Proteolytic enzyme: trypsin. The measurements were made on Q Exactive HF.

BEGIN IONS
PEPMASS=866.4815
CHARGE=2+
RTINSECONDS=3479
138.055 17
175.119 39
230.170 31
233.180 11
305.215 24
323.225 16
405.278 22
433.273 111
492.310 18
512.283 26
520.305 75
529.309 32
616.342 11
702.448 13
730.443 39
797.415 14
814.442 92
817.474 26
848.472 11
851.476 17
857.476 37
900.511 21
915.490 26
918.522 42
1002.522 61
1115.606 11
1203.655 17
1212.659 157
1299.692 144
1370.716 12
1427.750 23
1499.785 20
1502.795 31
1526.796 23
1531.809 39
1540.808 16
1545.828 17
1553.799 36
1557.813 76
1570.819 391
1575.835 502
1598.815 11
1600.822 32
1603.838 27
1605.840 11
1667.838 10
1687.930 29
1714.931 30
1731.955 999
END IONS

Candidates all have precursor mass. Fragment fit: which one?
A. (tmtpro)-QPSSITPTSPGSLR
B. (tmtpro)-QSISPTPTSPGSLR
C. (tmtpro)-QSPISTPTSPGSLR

(tmtpro)-QSPISTPTSPGSLR, option C. Per candidate, the matched b and y ions number 11 for A, 12 for B and 15 for C.

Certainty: 99%
Annotated peaks:
y1+ 175.119
whole tag 305.215
a1+ 405.278
b1+ 433.273
a2+ 492.310
y5-NH3+ 512.283
b2+ 520.305
y5+ 529.309
y6+ 616.342
a4+ 702.448
b4+ 730.443
y8-NH3+ 797.415
y8+ 814.442
b5+ 817.474
precursor-H2O++ 857.476
b6-H2O+ 900.511
y9+ 915.490
b6+ 918.522
y10+ 1002.522
y11+ 1115.606
b9+ 1203.655
y12+ 1212.659
y13+ 1299.692
b13-NH3+ 1540.808
precursor+ 1731.955